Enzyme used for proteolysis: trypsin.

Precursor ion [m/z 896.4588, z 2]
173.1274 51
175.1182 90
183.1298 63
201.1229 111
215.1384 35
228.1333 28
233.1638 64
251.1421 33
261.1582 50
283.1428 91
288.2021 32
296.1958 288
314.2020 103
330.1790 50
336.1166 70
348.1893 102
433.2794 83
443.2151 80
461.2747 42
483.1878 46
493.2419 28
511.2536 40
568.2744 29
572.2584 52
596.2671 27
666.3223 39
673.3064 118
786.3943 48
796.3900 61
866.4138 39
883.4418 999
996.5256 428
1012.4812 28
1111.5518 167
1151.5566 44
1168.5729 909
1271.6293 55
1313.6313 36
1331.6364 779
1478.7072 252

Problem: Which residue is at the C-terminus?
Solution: R, arginine.

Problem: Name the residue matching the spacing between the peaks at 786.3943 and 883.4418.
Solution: Taking the difference yields 97.0475, in agreement with proline (P), residue mass 97.0528.

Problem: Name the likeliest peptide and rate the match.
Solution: LSLFYGDLPITEMHR
Match probability: 99%

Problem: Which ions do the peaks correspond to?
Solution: a2 = 173.13, y1 = 175.12, b2 = 201.12, internal IT = 215.14, internal LF-CO = 233.16, internal LF = 261.16, b3-H2O = 296.20, internal SLF-H2O = 330.18, internal YGD = 336.12, internal SLF = 348.19, a4 = 433.28, y3 = 443.22, b4 = 461.27, internal FYGD = 483.19, internal SLFY = 511.25, y4 = 572.26, y11(2+) = 666.32, y5 = 673.31, y6 = 786.39, b7 = 796.39, y7-NH3 = 866.41, y7 = 883.44, y8 = 996.53, y9 = 1111.55, y10-NH3 = 1151.56, y10 = 1168.57, y11-H2O = 1313.63, y11 = 1331.64, y12 = 1478.71